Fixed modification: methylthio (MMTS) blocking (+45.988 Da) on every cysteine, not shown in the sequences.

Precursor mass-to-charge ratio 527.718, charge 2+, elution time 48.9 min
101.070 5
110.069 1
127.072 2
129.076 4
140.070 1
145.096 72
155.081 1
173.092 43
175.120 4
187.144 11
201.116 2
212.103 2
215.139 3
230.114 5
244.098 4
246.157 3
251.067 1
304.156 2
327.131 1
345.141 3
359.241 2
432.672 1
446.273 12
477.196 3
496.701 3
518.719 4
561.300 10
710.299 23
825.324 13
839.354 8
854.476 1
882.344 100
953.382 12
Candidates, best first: {"TAGDCDSLAR": "confident"}
Mods: only the fixed ones
Elemental formula: C39H67N13O17S2
Cleavages seen: 9 of 9
Protein's organism: Heligmosomoides polygyrus
Measured neutral mass: 1053.421 Da
Fragment matches:
y1+: 175.120
y2+: 246.157
y3+: 359.241
y4+: 446.273
y5+: 561.300
y6+: 710.299
y7+: 825.324
y8+: 882.344
y9+: 953.382
y9++: 477.196
b2+: 173.092
b3+: 230.114
b4+: 345.141
y8-H2O++: 432.672
b2-H2O+: 155.081
b3-H2O+: 212.103
b4-H2O+: 327.131
a2+: 145.096

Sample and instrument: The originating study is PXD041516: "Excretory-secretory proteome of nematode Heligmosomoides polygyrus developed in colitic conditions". Origin (species): Heligmosomoides polygyrus bakeri. Digestion was done with trypsin. Spectra were acquired on LTQ Orbitrap Elite.